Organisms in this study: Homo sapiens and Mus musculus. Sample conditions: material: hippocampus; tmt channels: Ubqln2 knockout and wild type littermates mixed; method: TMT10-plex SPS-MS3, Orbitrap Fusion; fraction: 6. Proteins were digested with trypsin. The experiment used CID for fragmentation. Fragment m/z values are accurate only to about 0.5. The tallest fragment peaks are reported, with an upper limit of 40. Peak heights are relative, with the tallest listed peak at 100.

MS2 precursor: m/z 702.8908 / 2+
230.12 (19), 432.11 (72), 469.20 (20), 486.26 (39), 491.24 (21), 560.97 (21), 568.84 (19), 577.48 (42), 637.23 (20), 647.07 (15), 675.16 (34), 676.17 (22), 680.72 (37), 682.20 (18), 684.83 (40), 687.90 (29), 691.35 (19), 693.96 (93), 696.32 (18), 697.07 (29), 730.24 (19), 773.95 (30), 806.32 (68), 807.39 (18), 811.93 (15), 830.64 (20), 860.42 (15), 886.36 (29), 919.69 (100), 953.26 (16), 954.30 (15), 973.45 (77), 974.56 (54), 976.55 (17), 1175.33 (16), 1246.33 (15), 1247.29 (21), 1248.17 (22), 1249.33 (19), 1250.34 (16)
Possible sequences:
* [TMT6plex]-SDSGVMLPTLR - very high
PTMs: a TMT 6/10/11-plex tag on the N-terminus
Formula: C57[13C]4H106N15[15N]O19S
Monoisotopic mass: 1403.7645 Da
Matched intensity: 44%
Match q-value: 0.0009
Order not shown by the fragments: S1-D2, G4-V5, P8-R11
Ions assigned: prec-H2O²⁺ at 693.96, y9 at 973.45, b2 at 432.11, b6 at 806.32, y9 M+1 at 974.56, y4 at 486.26, b5 at 675.16, y8 at 886.36, a3 at 491.24, y4-NH3 at 469.20, y6 at 730.24, b6 M+1 at 807.39